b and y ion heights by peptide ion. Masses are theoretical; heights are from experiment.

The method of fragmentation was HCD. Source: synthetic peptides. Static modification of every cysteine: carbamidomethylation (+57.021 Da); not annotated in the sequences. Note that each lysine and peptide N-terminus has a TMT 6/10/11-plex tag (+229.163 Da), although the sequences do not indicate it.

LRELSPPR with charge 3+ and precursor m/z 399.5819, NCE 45
175.119 / 1000 "y1"
185.116 / 20 "y3(2+)"
250.181 / 420 "b2(2+)"
272.172 / 450 "y2"
285.174 / 20 "y5(2+)"
314.703 / 520 "b3(2+)"
343.254 / 430 "b1"
369.224 / 410 "y3"
371.245 / 200 "b4(2+)"
414.761 / 190 "b5(2+)"
427.746 / 20 "y7(2+)"
456.257 / 350 "y4"
499.355 / 30 "b2"
569.341 / 180 "y5"
628.398 / 70 "b3"
698.383 / 100 "y6"
741.482 / 20 "b4"

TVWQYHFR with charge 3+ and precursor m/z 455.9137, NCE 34
175.119 / 350 "y1"
230.127 / 190 "y3(2+)"
311.658 / 50 "y4(2+)"
322.187 / 340 "y2"
331.218 / 420 "b1"
430.286 / 1000 "b2"
459.246 / 490 "y3"
616.366 / 370 "b3"
622.310 / 520 "y4"
744.424 / 190 "b4"
750.368 / 200 "y5"
936.448 / 70 "y6"

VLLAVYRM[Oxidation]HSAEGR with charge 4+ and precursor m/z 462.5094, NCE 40
175.119 / 150 "y1"
232.140 / 340 "y2"
328.659 / 20 "y6(2+)"
329.239 / 780 "b1"
361.183 / 140 "y3"
432.220 / 190 "y4"
442.323 / 1000 "b2"
519.252 / 240 "y5"
522.842 / 130 "b7(2+)"
555.407 / 480 "b3"
561.759 / 30 "y9(2+)"
596.360 / 10 "b8(2+)"
626.444 / 250 "b4"
646.812 / 10 "y11(2+)"
656.311 / 80 "y6"
725.512 / 50 "b5"
888.576 / 20 "b6"

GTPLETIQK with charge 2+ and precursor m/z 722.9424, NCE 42
287.192 / 660 "b1"
376.276 / 650 "y1"
388.239 / 1000 "b2"
485.292 / 20 "b3"
504.334 / 580 "y2"
598.376 / 250 "b4"
617.418 / 240 "y3"
718.466 / 290 "y4"
727.419 / 430 "b5"
828.466 / 290 "b6"
847.509 / 130 "y5"
941.551 / 90 "b7"
960.593 / 60 "y6"
1057.646 / 220 "y7"
1069.609 / 60 "b8"
1158.693 / 20 "y8"

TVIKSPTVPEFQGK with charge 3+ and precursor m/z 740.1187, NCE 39
331.218 / 270 "b1"
354.716 / 10 "y4(2+)"
376.276 / 180 "y1"
430.286 / 360 "b2"
433.297 / 630 "y2"
450.818 / 270 "b4(2+)"
467.763 / 80 "y6(2+)"
494.334 / 450 "b5(2+)"
542.860 / 20 "b6(2+)"
543.370 / 240 "b3"
561.356 / 290 "y3"
593.384 / 1000 "b7(2+)"
642.918 / 360 "b8(2+)"
708.424 / 360 "y4"
755.966 / 100 "b10(2+)"
829.500 / 30 "b11(2+)"
837.467 / 110 "y5"
838.493 / 70 "y11(2+)"
893.529 / 20 "b12(2+)"
895.035 / 20 "y12(2+)"
900.628 / 110 "b4"
934.520 / 780 "y6"
944.569 / 20 "y13(2+)"
987.660 / 70 "b5"
1033.588 / 60 "y7"
1134.636 / 10 "y8"
1185.761 / 50 "b7"
1231.688 / 60 "y9"
1284.829 / 30 "b8"
1318.720 / 20 "y10"

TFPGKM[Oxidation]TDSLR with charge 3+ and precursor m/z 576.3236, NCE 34
175.119 / 602 "y1"
288.203 / 61 "y2"
331.218 / 265 "b1"
375.235 / 1000 "y3"
478.286 / 286 "b2"
490.262 / 224 "y4"
495.313 / 224 "b5(2+)"
568.831 / 51 "b6(2+)"
576.816 / 143 "y8(2+)"
591.310 / 71 "y5"
619.354 / 31 "b7(2+)"
625.342 / 122 "y9(2+)"
632.361 / 31 "b4"
676.868 / 357 "b8(2+)"
698.876 / 61 "y10(2+)"
720.384 / 133 "b9(2+)"
776.926 / 92 "b10(2+)"

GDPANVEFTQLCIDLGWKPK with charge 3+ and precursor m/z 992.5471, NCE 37
287.192 / 60 "b1"
376.276 / 250 "y1"
402.219 / 950 "b2"
415.797 / 50 "y3(2+)"
473.328 / 1000 "y2"
499.271 / 40 "b3"
508.836 / 80 "y4(2+)"
537.347 / 130 "y5(2+)"
570.308 / 140 "b4"
593.889 / 290 "y6(2+)"
651.403 / 80 "y7(2+)"
684.351 / 420 "b5"
783.420 / 290 "b6"
787.960 / 70 "y9(2+)"
830.586 / 140 "y3"
844.502 / 40 "y10(2+)"
912.462 / 390 "b7"
1059.531 / 130 "b8"
1073.687 / 140 "y5"
1160.578 / 40 "b9"
1186.771 / 60 "y6"
1288.637 / 50 "b10"
1301.798 / 80 "y7"
1401.721 / 30 "b11"
1414.882 / 40 "y8"

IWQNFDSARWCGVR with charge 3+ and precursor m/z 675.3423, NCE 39
175.119 / 540 "y1"
274.187 / 20 "y2"
331.209 / 100 "y3"
343.254 / 480 "b1"
417.214 / 20 "y6(2+)"
452.732 / 30 "y7(2+)"
491.239 / 110 "y4"
496.248 / 1000 "y8(2+)"
529.334 / 190 "b2"
553.762 / 30 "y9(2+)"
627.296 / 20 "y10(2+)"
657.392 / 150 "b3"
674.354 / 30 "b9(2+)"
677.319 / 170 "y5"
684.317 / 40 "y11(2+)"
748.347 / 40 "y12(2+)"
771.435 / 100 "b4"
841.386 / 160 "y13(2+)"
847.409 / 20 "b11(2+)"
875.920 / 60 "b12(2+)"
918.503 / 10 "b5"
925.454 / 60 "b13(2+)"
991.489 / 20 "y8"
1033.530 / 90 "b6"

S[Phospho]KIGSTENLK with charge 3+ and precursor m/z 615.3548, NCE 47
376.276 / 1000 "y1"
377.717 / 30 "b2(2+)"
397.169 / 100 "b1"
434.259 / 10 "b3(2+)"
462.770 / 10 "b4(2+)"
489.360 / 350 "y2"
603.403 / 260 "y3"
724.448 / 20 "y9(2+)"
732.445 / 100 "y4"
833.493 / 70 "y5"
920.525 / 50 "y6"
977.547 / 150 "y7"
1090.631 / 50 "y8"